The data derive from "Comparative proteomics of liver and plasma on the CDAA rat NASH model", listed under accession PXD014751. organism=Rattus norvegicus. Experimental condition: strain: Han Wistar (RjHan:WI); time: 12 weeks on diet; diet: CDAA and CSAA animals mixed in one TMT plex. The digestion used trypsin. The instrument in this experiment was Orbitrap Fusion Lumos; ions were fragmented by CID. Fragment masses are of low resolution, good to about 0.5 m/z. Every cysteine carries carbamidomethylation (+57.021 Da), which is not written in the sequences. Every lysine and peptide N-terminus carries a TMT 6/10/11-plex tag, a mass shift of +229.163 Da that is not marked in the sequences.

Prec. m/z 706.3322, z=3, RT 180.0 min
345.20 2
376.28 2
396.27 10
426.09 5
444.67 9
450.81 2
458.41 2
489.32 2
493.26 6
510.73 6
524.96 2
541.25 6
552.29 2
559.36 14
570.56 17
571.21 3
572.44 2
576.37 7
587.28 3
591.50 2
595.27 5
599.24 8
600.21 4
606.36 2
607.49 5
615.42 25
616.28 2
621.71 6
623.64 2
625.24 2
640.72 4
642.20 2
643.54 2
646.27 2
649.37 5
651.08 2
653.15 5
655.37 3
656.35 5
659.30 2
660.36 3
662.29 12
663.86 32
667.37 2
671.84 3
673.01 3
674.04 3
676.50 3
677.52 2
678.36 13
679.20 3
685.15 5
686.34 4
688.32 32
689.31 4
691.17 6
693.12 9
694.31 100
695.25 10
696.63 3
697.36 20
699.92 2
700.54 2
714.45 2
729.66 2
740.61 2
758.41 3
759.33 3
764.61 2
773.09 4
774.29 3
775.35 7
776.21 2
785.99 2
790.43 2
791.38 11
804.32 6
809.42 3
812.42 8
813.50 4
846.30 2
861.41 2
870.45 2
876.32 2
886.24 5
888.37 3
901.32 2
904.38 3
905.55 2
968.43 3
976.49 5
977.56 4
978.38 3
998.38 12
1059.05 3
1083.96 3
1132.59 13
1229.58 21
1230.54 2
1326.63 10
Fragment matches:
396.27,b5++
595.27,b3+
615.42,y10++
660.36,y5-H2O+
663.86,y11++
671.84,b10++
678.36,y5+
679.20,y5+ isotope
694.31,b4+
695.25,b4+ isotope
775.35,y6+
776.21,y6+ isotope
791.38,b5+
904.38,y7+
905.55,y7+ isotope
1132.59,y9+
1229.58,y10+
1230.54,y10+ isotope
1326.63,y11+
Candidates:
#1 SYDVPPPPMEPDHPFY [firm, 99%]
Chemical formula: C97[13C]4H138N19[15N]O28S; Calculated mass: 2115.9815 Da; Mass error: -3.2 ppm; Intensity explained: 43%; Bonds covered: 8 of 15; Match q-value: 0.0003; Cleavage: one end was not made by the enzyme